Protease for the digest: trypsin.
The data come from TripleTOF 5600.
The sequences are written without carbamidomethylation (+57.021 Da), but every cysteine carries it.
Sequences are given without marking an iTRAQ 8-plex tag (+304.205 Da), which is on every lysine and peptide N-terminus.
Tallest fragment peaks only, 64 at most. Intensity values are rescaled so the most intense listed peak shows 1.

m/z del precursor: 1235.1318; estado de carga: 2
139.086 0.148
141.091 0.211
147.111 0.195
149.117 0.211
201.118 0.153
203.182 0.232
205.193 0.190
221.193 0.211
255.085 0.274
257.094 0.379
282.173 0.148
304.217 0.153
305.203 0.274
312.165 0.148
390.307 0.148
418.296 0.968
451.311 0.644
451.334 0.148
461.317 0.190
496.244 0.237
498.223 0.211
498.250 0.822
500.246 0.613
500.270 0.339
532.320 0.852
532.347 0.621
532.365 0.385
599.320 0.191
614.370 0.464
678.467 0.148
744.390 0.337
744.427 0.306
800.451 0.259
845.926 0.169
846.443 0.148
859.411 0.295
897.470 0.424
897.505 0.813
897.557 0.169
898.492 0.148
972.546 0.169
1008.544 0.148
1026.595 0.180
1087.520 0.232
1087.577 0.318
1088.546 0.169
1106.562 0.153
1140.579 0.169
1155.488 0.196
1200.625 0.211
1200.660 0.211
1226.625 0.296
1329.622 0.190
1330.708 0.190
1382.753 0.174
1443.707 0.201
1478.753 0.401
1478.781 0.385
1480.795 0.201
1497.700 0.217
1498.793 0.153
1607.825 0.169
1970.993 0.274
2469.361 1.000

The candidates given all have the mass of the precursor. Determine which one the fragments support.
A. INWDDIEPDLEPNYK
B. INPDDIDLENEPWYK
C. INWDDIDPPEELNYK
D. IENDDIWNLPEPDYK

Option: B; peptide: INPDDIDLENEPWYK. Ion types: b and y; matched: 4 for A, 13 for B, 4 for C and 3 for D.

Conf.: 0.99
Marked peaks: 390.307: a1 | 418.296: b1 | 451.311: y1 | 532.347: b2 | 614.370: y2 | 744.427: b4 | 800.451: y3 | 897.505: y4 | 972.546: b6 | 1008.544: y5-H2O | 1087.577: b7 | 1140.579: y6 | 1200.625: b8 | 1226.625: p-NH3^2 | 1382.753: y8 | 1443.707: b10